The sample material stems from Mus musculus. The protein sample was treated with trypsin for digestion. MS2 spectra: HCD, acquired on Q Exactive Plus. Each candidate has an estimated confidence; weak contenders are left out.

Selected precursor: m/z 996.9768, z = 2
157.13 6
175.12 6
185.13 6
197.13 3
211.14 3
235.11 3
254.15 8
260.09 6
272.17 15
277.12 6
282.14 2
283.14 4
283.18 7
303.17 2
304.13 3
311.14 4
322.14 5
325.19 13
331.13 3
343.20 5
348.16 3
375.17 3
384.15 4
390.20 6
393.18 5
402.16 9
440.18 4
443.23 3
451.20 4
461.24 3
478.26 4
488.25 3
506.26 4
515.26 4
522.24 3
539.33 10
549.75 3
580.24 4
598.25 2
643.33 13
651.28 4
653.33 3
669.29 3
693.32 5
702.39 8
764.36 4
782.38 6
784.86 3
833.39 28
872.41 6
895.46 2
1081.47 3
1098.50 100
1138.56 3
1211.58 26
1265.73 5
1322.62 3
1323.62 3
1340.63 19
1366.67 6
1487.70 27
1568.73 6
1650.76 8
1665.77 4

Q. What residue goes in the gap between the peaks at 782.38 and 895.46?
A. The residue mass of leucine or isoleucine (L/I) is 113.08, which matches the gap of 113.08.

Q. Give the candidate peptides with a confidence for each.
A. ALSAYFELPENDQGWPR (high, 99%)

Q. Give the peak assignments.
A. 175.12 (y1), 272.17 (y2), 643.33 (y5), 872.41 (y7), 1098.50 (y9), 549.75 (y9²⁺), 1211.58 (y10), 1340.63 (y11), 1487.70 (y12), 1650.76 (y13), 185.13 (b2), 343.20 (b4), 506.26 (b5), 653.33 (b6), 782.38 (b7), 895.46 (b8), 1081.47 (y9-NH3), 1322.62 (y11-H2O), 254.15 (b3-H2O), 325.19 (b4-H2O), 488.25 (b5-H2O), 764.36 (b7-H2O), 157.13 (a2), 478.26 (a5), 211.14 (internal-LP), 235.11 (internal-AY), 277.12 (internal-FE), 283.14 (internal-YF-CO), 304.13 (internal-SAY-H2O), 311.14 (internal-YF), 322.14 (internal-SAY), 390.20 (internal-FEL), 440.18 (internal-YFE), 1323.62 (y11-H2O+i)